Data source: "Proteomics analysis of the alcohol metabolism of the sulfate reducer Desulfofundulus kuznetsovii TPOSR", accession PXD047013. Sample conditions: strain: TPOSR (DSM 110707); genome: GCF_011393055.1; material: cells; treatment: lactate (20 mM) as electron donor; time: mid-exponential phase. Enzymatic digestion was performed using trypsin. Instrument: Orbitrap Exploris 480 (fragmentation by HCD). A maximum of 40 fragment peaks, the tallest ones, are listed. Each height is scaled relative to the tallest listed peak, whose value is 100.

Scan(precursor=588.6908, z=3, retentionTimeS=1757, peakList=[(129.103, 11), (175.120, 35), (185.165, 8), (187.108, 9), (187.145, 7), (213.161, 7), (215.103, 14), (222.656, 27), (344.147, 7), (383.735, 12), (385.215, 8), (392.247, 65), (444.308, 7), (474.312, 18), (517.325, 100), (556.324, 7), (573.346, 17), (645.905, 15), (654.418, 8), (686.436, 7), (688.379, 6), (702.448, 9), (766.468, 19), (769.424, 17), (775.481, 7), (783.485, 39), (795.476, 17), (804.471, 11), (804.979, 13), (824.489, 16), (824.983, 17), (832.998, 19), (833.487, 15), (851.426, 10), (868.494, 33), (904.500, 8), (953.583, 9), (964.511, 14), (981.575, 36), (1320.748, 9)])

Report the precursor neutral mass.
(m/z − 1.00728) × 3 = 1763.051 Da.

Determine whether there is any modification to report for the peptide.
The answer is no.

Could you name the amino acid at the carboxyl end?
Arginine, R.

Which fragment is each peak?
175.120  y1 +R
444.308  y3 +LR
222.656  y3++
573.346  y4 +E
686.436  y5 +I
783.485  y6 +P
392.247  y6++
654.418  y11++
474.312  y12+++ +L
775.481  y13++ +E
517.325  y13+++
832.998  y14++ +D
215.103  b2 +VD
344.147  b3 +E
769.424  b7
385.215  b7++
868.494  b8 +V
981.575  b9 +I
1320.748  b12 +PIE
795.476  b14++ +LR
556.324  y4-NH3
766.468  y6-NH3
383.735  y6-NH3++
645.905  y11-NH3++
702.448  y12-NH3++
824.489  y14-NH3++
187.108  a2
953.583  a9
185.165  int. VI-CO
213.161  int. VI
824.983  y14-NH3++ isotope

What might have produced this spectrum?
VDELGRVVIPIELRR (high)